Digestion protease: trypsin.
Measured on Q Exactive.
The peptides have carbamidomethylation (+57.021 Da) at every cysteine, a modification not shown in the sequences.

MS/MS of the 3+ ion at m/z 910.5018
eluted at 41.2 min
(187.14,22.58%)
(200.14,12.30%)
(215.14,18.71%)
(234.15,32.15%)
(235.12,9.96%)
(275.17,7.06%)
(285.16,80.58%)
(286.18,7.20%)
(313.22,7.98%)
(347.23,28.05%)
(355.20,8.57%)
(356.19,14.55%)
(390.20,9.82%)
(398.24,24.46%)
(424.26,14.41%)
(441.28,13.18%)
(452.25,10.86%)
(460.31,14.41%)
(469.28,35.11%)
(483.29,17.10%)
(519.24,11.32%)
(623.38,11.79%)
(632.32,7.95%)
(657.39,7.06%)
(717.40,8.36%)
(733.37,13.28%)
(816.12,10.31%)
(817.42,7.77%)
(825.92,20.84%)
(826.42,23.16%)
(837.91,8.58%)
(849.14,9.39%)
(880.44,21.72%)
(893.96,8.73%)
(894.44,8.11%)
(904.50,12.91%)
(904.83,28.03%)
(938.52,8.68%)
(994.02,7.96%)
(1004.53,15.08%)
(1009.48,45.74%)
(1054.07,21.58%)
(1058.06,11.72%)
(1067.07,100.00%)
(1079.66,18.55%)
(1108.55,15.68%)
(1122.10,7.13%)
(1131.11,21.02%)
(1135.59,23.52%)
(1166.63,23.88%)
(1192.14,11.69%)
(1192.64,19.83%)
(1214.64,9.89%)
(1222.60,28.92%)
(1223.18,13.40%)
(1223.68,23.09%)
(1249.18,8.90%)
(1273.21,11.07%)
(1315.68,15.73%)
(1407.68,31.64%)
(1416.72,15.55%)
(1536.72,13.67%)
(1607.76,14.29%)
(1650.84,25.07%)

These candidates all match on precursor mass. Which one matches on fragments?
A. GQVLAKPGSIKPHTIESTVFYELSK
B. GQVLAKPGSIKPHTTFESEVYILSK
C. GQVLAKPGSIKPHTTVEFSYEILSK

(B)

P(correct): 99%
Marked peaks: 1067.07 y19 2+; 285.16 b3; 469.28 b5; 234.15 y2; 347.23 y3; 904.83 precursor-NH3 3+; 1650.84 y14; 398.24 b4; 1166.63 y21 2+; 1135.59 b21 2+; 826.42 y14 2+ isotope; 1223.68 y22 2+ isotope; 1054.07 b20 2+; 1131.11 y20 2+; 825.92 y14 2+; 1192.64 b22 2+ isotope; 1079.66 b11; 483.29 internal-PGSIK; 1315.68 y11; 1416.72 y12; 1004.53 b19 2+; 460.31 y4; 1223.18 y22 2+; 441.28 a5; 904.50 precursor-H2O 3+; 200.14 internal-AK; 623.38 y5; 1058.06 y19-H2O 2+; 1192.14 b22 2+; 452.25 b5-NH3; 235.12 internal-PH; 1214.64 y10; 938.52 y8; 355.20 internal-PGSI; 313.22 internal-LAK; 657.39 b13 2+